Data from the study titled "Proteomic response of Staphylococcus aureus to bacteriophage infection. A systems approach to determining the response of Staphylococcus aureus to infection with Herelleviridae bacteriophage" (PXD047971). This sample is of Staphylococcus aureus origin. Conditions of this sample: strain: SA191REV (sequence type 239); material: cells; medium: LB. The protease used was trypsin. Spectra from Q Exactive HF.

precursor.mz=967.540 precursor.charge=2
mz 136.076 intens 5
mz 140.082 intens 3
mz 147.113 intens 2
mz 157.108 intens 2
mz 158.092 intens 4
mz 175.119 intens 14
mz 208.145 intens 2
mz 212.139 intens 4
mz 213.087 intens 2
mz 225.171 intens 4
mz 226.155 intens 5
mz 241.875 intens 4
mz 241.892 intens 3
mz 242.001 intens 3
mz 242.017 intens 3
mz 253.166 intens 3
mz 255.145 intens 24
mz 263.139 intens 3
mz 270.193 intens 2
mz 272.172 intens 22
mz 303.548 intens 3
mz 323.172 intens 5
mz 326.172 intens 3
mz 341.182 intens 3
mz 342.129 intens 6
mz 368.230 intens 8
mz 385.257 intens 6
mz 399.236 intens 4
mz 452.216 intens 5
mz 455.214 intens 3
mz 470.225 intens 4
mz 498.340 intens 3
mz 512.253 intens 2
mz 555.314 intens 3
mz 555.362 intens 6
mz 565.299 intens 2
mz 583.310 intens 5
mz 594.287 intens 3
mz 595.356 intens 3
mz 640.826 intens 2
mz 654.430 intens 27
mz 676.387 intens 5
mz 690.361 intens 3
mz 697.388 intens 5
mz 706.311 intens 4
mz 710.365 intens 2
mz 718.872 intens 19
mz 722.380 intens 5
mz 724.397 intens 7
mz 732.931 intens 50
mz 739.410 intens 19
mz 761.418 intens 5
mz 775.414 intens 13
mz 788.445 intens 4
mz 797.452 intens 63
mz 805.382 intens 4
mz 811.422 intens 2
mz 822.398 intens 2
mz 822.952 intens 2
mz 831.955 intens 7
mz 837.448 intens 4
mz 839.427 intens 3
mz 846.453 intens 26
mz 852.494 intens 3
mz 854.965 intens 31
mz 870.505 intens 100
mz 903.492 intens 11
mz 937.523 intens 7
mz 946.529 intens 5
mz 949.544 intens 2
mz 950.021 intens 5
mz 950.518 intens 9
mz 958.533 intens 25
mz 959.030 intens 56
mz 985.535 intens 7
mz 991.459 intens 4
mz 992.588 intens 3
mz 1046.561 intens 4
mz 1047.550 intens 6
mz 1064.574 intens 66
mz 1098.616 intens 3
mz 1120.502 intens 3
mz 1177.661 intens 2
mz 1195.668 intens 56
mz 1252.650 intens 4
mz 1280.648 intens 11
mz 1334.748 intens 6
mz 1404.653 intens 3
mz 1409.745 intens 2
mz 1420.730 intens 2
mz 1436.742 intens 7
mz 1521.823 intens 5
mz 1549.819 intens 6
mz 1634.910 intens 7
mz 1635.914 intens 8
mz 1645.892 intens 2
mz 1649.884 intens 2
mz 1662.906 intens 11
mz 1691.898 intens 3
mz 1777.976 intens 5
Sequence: KPDEIRPLDSEVGILPR (99%)
Mods: none
Chemical formula: C85H144N24O27
Theoretical neutral mass: 1933.0633 Da
Explained intensity: 86%
Cleavages seen: 15 of 16
Protein: Polyribonucleotide nucleotidyltransferase (pnp, Q99UJ8)
Position in protein: 324-340
Protein's organism: Staphylococcus aureus
Order not shown by the fragments: S10-E11
Peak labels:
157.108  y1-H2O
158.092  y1-NH3
175.119  y1
208.145  b2-H2O
213.087  internal PD
226.155  b2
255.145  y2-NH3
270.193  internal IR
272.172  y2
323.172  b3-H2O
326.172  internal PLD
341.182  b3
342.129  internal PDE
368.230  y3-NH3
385.257  y3
399.236  internal EIR
452.216  b4-H2O
455.214  internal PDEI
470.225  b4
498.340  y4
555.314  a5
555.362  y5
565.299  b5-H2O
583.310  b5
640.826  b11(2+)
654.430  y6
676.387  y12(2+)
690.361  b12(2+)
710.365  b13-NH3(2+)
718.872  b13(2+)
722.380  b6-NH3
732.931  y13(2+)
739.410  b6
775.414  b14(2+)
788.445  y14-H2O(2+)
797.452  y14(2+)
822.952  b15-H2O(2+)
831.955  b15(2+)
846.453  y15-NH3(2+)
852.494  y8-H2O
854.965  y15(2+)
870.505  y8
903.492  y16(2+)
949.544  b8
958.533  precursor-H2O(2+)
959.030  precursor-NH3(2+)
985.535  y9
1046.561  b9-H2O
1047.550  b9-NH3
1064.574  b9
1098.616  y10
1177.661  y11-H2O
1195.668  y11
1252.650  a11
1280.648  b11
1334.748  y12-NH3
1436.742  b13
1521.823  a14
1549.819  b14
1634.910  a15
1635.914  a15 isotope
1645.892  b15-NH3
1662.906  b15
1691.898  y15-NH3